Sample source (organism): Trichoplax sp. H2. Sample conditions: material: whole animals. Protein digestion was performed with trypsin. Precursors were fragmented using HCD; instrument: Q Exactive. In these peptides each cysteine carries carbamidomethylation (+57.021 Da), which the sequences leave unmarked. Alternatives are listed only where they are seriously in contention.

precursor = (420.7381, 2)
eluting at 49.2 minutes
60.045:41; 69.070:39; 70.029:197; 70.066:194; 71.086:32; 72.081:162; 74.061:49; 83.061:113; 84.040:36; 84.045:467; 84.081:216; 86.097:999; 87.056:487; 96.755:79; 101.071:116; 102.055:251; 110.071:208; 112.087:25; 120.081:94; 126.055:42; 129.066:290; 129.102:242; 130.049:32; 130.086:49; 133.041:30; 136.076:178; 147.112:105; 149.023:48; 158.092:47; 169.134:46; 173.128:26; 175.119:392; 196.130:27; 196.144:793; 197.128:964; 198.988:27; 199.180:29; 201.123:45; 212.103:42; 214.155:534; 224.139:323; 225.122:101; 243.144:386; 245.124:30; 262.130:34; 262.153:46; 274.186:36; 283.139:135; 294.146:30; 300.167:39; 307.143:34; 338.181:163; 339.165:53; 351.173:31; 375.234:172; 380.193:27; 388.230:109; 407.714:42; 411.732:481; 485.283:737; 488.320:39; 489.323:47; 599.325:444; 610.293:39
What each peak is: 86.097: L/I immonium, 485.283: y4+, 214.155: a2+, 87.056: N immonium, 411.732: precursor-H2O++, 84.045: Q-NH3 immonium, 599.325: y5+, 175.119: y1+, 243.144: y4++, 224.139: b2-H2O+, 70.066: P immonium, 338.181: b3-H2O+, 72.081: V immonium, 101.071: a1+, 388.230: y3+, 225.122: b2-NH3+, 339.165: b3-NH3+, 158.092: y1-NH3+, 212.103: internal NP, 300.167: y5++, 274.186: y2+, 112.087: R-NH3 immonium
Candidate peptides:
1) QINPNVR	0.99
Modifications: none | Chemical formula: C35H61N13O11 | Theoretical neutral mass: 839.4613 Da | Matched intensity: 56% | Cleavages seen: 5 of 6 | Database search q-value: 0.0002 | From protein: E1 ubiquitin-activating enzyme (TRIADDRAFT_25768, B3RWM5) | Residues: 495-501